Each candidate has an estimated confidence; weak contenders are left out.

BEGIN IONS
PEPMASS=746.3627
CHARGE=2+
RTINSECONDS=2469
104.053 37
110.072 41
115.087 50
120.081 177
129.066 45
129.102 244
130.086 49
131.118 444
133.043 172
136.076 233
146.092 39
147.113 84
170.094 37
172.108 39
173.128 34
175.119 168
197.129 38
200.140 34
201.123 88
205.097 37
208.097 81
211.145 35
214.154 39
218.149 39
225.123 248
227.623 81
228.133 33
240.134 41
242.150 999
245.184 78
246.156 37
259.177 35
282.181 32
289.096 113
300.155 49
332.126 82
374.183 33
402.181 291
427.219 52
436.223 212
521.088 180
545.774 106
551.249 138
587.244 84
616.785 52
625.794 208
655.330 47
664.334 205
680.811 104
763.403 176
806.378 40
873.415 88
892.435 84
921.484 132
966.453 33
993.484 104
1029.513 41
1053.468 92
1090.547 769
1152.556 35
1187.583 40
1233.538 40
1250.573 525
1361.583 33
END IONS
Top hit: IQC(cam)PTEVLDSMAK (0.99)
PTMs: carbamidomethylation on C3
Formula: C62H106N16O22S2
Share of listed intensity explained: 66%
Bond coverage: 10 of 12
Source protein: non-specific serine/threonine protein kinase (MXAN_2399, Q1D9Q4)
Organism: Myxococcus xanthus
Order taken from the database: I1-Q2, S10-M11
Marked peaks: 104.053 immonium M, 129.102 y1-H2O, 130.086 y1-NH3, 133.043 immonium C(cam), 147.113 y1, 200.140 y2-H2O, 201.123 y2-NH3, 214.154 a2, 218.149 y2, 225.123 b2-NH3, 242.150 b2, 289.096 internal QC(cam), 374.183 a3, 402.181 b3, 427.219 internal PTEV, 436.223 y4, 545.774 y10(2+), 551.249 y5, 616.785 y11-H2O(2+), 625.794 y11(2+), 655.330 internal PTEVLD, 664.334 y6, 680.811 y12-H2O(2+), 763.403 y7, 892.435 y8, 993.484 y9, 1090.547 y10, 1233.538 y11-NH3, 1250.573 y11

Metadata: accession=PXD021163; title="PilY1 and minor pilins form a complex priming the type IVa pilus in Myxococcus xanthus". Sample origin: Myxococcus xanthus DK 1622. Experimental condition: strain: DK1622 derivative. The protein sample was treated with trypsin for digestion. Acquisition was done on Q Exactive.